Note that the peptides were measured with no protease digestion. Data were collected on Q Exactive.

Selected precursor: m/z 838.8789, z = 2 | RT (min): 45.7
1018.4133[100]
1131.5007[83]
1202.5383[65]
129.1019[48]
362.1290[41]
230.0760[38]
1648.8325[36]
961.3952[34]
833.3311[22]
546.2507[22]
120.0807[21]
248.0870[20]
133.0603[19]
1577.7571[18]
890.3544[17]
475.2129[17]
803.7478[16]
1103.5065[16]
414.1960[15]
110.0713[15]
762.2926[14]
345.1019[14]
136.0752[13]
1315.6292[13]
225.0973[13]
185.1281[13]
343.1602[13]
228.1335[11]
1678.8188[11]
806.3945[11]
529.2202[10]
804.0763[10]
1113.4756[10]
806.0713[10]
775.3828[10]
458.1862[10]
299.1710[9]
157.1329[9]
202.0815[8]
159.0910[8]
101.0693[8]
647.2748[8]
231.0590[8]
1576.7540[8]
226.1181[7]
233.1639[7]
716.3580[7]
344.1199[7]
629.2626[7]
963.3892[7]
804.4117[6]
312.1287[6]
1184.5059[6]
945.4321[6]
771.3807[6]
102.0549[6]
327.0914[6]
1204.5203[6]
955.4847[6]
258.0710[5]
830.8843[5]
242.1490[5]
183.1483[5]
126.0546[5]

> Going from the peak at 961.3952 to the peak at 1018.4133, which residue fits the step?
Delta = 57.0181; match: glycine (G) (residue mass 57.0215).

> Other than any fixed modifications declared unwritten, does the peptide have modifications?
Negative.

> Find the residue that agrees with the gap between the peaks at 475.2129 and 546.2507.
The distance between the peaks is 71.0378, which fits the residue mass of alanine (A), 71.0371.

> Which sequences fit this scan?
SHSSTFDAGAGIALNDN, 99%

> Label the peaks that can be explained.
m/z 110.0713: immonium H
m/z 120.0807: immonium F
m/z 133.0603: y1
m/z 157.1329: internal IA-CO
m/z 185.1281: internal IA
m/z 225.0973: b2
m/z 228.1335: internal LN
m/z 230.0760: y2-H2O
m/z 231.0590: y2-NH3
m/z 242.1490: internal AGI
m/z 248.0870: y2
m/z 299.1710: internal ALN
m/z 312.1287: b3
m/z 343.1602: internal LND
m/z 344.1199: y3-H2O
m/z 345.1019: y3-NH3
m/z 362.1290: y3
m/z 414.1960: internal ALND
m/z 458.1862: y4-NH3
m/z 475.2129: y4
m/z 529.2202: y5-NH3
m/z 546.2507: y5
m/z 629.2626: b6-H2O
m/z 647.2748: b6
m/z 716.3580: y7
m/z 833.3311: b8
m/z 890.3544: b9
m/z 961.3952: b10
m/z 1018.4133: b11
m/z 1103.5065: a12
m/z 1131.5007: b12
m/z 1202.5383: b13
m/z 1315.6292: b14

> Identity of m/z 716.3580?
For m/z 716.3580, the assignment is y7: the last 7 residues (GIALNDN), charge 1+.